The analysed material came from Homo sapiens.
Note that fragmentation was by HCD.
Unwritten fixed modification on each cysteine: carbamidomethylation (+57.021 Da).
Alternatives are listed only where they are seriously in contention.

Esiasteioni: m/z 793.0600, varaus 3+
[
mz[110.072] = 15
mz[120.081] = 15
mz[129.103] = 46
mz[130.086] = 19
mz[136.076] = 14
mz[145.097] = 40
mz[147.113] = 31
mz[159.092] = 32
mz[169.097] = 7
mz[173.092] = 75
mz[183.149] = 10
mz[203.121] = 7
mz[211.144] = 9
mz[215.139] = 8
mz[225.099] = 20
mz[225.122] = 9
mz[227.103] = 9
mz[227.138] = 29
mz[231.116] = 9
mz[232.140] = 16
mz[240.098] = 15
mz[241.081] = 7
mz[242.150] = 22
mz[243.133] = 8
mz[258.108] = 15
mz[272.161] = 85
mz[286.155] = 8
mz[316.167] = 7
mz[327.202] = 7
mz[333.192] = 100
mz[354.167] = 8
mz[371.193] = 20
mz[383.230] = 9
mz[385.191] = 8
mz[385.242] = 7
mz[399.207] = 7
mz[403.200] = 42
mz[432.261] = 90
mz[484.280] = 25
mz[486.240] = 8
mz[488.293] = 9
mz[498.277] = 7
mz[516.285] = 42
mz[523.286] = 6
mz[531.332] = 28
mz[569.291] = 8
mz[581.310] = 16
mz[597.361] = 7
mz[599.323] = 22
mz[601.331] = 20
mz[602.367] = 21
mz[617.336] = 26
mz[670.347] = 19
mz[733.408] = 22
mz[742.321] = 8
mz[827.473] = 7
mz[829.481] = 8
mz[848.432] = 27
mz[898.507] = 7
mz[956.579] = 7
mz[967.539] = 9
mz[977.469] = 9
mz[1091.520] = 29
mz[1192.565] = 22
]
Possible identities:
1. TAVMITPLASAETNEDMAVVWK, probability 99%
Modified residues: none
Chemical formula: C104H169N25O34S2
Theoretical neutral mass: 2376.1705 Da
Mass error: -5.2 ppm
Intensity explained: 71%
Bond coverage: 17 of 21
Neutral mass: 2376.158 Da
Residues whose order the peaks leave open: T1-A2, P7-L8, S10-E12
Marked peaks: {"147.113": "y1", "333.192": "y2", "432.261": "y3", "531.332": "y4", "602.367": "y5", "733.408": "y6", "848.432": "y7", "977.469": "y8", "1091.520": "y9", "1192.565": "y10", "173.092": "b2", "272.161": "b3", "403.200": "b4", "516.285": "b5", "617.336": "b6", "827.473": "b8", "898.507": "b9", "129.103": "y1-H2O", "130.086": "y1-NH3", "316.167": "y2-NH3", "385.191": "b4-H2O", "498.277": "b5-H2O", "599.323": "b6-H2O", "145.097": "a2", "488.293": "a5", "183.149": "int. PL-CO", "203.121": "int. VM-CO", "211.144": "int. PL", "215.139": "int. IT", "231.116": "int. VM", "286.155": "int. VW", "383.230": "int. TPLA", "569.291": "int. PLASAE", "159.092": "imm. W"}